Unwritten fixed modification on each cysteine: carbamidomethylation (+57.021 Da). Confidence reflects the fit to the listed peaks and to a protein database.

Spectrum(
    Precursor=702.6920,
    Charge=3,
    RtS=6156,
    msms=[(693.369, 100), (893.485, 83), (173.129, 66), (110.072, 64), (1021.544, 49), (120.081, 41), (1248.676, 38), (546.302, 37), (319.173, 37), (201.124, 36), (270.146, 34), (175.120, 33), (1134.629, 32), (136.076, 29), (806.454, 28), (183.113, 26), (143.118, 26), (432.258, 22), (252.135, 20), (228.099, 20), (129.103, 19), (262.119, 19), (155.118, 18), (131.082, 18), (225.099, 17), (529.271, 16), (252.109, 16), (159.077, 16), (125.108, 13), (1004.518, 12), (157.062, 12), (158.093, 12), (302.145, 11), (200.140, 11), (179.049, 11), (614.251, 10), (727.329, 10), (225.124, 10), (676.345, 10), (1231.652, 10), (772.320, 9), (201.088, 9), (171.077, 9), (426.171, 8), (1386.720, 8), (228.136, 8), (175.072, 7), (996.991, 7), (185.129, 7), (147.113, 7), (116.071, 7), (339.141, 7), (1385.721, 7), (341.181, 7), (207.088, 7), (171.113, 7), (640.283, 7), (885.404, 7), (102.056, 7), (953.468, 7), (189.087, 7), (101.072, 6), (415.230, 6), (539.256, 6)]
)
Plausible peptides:
1. LSSASTSSHNLQSIFNIGSR (0.99)
Mods: none; Formula: C88H144N28O32; Matched intensity: 81%; Protein match: Matrin-3 (MATR3, P43243); Position in protein: 73-92; Species: Homo sapiens; Neutral mass: 2105.054 Da; Residues whose order the peaks leave open: S3-S8, G18-S19
Peak assignments: Q immonium 101.072, H immonium 110.072, F immonium 120.081, int(SA-CO) 131.082, int(IG-CO) 143.118, int(SS-H2O) 157.062, y1-NH3 158.093, int(SA) 159.077, int(ST-H2O) 171.077, int(IG) 171.113, a2 173.129, int(SS) 175.072, y1 175.120, b2-H2O 183.113, int(ST) 189.087, int(NL-CO) 200.140, b2 201.124, int(SH-H2O) 207.088, int(SH) 225.099, int(NL) 228.136, int(HN) 252.109, int(FN) 262.119, b3-H2O 270.146, y3-NH3 302.145, y3 319.173, int(SHN) 339.141, b4-H2O 341.181, y4-NH3 415.230, int(SSHN) 426.171, y4 432.258, y5 546.302, y6-NH3 676.345, y6 693.369, y7 806.454, y8 893.485, y18++ 953.468, y19++ 996.991, y9-NH3 1004.518, y9 1021.544, y10 1134.629, y11-NH3 1231.652, y11 1248.676, y12 1385.721, y12 isotope 1386.720

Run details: The sample was obtained from Homo sapiens. Recorded for this sample: strain: HUVEC (primary human umbilical vein endothelial cells); material: endothelial cells; treatment: interleukin 1-beta; extract: nuclear protein fraction; method: label-free DDA, Q Exactive. Ion dissociation was performed by HCD.